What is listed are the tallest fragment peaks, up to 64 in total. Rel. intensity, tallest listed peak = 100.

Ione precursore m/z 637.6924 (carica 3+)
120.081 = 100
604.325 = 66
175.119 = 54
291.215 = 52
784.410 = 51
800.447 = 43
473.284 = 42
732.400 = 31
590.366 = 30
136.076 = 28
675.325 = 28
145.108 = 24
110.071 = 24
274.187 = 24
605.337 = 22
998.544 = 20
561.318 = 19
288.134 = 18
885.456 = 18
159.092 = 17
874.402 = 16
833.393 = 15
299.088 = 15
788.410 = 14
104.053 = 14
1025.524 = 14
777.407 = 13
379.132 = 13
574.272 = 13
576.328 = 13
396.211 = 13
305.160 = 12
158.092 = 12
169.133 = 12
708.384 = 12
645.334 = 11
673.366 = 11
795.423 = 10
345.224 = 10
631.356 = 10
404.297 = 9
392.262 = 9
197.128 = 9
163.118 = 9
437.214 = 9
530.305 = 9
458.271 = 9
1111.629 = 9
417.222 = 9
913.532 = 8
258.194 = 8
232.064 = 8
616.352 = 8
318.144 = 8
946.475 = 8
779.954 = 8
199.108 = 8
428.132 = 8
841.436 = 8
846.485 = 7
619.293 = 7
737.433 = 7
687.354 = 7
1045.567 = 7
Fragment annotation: 175.119: y_1 +R | 437.214: y_3 +FD | 574.272: y_4 +H | 687.354: y_5 +L | 784.410: y_6 +P | 885.456: y_7 +T | 998.544: y_8 +L | 1111.629: y_9 +I | 258.194: b_1 +[+144.1021]-I | 345.224: b_2 +S | 473.284: b_3 +Q | 604.325: b_4 +M | 800.447: b_6 +PV | 913.532: b_7 +I | 158.092: y_1-NH3 | 576.328: a_4 | 169.133: int PV-CO | 197.128: int PV | 199.108: int TP | 104.053: imm(M) | 110.071: imm(H) | 120.081: imm(F) | 145.108: intact tag
Matches: {"[+144.1021]-ISQMPVILTPLHFDR": "very strong"}
Modified residues: an iTRAQ 4-plex tag on the N-terminus
Formula: C85[13C]3H143N22[15N]O22S
Monoisotopic mass: 1910.0570 Da
Mass error: -0.8 ppm
Bond coverage: 12 of 14
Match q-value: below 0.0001
Taxon: Mus musculus

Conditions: The sample was obtained from Mus musculus. Digested with trypsin. MS instrument: Q Exactive.